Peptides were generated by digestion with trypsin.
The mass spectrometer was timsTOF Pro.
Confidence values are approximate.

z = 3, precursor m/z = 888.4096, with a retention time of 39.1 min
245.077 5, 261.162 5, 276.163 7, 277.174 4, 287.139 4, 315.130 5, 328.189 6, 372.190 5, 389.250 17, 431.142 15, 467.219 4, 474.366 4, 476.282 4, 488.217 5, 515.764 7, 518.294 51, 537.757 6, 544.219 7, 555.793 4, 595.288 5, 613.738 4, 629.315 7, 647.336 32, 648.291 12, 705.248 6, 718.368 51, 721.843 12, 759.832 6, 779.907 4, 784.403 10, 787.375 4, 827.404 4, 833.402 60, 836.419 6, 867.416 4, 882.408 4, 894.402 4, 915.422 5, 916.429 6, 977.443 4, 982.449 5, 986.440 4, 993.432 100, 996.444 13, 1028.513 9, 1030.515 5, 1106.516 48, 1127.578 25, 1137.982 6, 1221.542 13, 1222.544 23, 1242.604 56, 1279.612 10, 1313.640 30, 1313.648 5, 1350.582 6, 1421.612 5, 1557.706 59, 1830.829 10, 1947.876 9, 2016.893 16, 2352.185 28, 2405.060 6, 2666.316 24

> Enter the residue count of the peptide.
Residue count: 23.

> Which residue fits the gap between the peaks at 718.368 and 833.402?
The gap is 115.034, which matches aspartate (D), residue mass 115.027.

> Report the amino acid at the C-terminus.
R, that is, arginine.

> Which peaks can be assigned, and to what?
276.163 → y2
389.250 → y3
518.294 → y4
647.336 → y5
718.368 → y6
833.402 → y7
993.432 → y8
1106.516 → y9
1221.542 → y10
1350.582 → y11
1421.612 → y12
261.162 → b2
915.422 → b8
1028.513 → b9
1127.578 → b10
1242.604 → b11
1313.640 → b12
721.843 → b13²⁺
1557.706 → b14
1830.829 → b16
2016.893 → b18
1137.982 → b20²⁺
629.315 → y5-H2O
488.217 → y8-H2O²⁺
759.832 → y13-H2O²⁺
882.408 → prec-H2O³⁺
245.077 → int. DE
328.189 → int. IVD
431.142 → int. DAED

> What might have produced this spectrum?
IFTTAHDEIVDAEDLC(cam)DAEELTR, 99%

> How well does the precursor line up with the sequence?
The mass error is 0.0 ppm, as the calculated m/z is 888.4096.

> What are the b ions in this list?
b2, b8, b9, b10, b11, b12, b13, b14, b16, b18 and b20.

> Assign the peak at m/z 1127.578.
The ion at m/z 1127.578 is b10, corresponding to the first 10 residues (IFTTAHDEIV), charge 1+.

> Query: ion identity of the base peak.
The peak at m/z 993.432 is assigned to y8, which represents the last 8 residues (CDAEELTR), charge 1+.